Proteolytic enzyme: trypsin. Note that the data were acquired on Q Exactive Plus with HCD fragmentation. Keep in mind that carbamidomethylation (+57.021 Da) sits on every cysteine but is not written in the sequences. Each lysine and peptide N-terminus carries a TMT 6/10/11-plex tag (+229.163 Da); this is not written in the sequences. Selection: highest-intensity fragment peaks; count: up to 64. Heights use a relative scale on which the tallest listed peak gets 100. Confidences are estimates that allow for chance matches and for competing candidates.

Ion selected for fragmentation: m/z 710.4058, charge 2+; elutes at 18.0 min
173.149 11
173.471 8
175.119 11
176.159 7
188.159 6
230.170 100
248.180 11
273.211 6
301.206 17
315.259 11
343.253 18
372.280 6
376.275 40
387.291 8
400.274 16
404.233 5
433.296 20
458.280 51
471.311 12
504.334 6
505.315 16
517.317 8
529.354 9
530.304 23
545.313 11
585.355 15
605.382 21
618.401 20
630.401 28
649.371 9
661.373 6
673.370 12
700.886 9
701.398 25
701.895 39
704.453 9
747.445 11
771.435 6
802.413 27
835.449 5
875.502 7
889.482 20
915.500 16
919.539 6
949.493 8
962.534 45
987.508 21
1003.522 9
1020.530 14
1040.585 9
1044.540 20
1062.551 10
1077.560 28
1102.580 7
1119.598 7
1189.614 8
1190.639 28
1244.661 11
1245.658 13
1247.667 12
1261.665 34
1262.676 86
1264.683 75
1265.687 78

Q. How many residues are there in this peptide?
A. It contains 8 residues.

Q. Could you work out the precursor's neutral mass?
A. 1418.797 Da, where the mass equals 2 times (m/z − 1.00728).

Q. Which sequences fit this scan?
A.
- LDSQELEK [near certain, 99%]

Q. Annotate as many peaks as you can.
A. 376.275 (y1), 505.315 (y2), 618.401 (y3), 747.445 (y4), 875.502 (y5), 962.534 (y6), 1077.560 (y7), 343.253 (b1), 458.280 (b2), 545.313 (b3), 673.370 (b4), 802.413 (b5), 915.500 (b6), 1044.540 (b7), 315.259 (a1), 517.317 (a3), 701.398 (p-H2O++), 701.895 (p-NH3++), 230.170 (whole tag)

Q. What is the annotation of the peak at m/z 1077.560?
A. m/z 1077.560 is due to y7, that is, the last 7 residues (DSQELEK), charge 1+.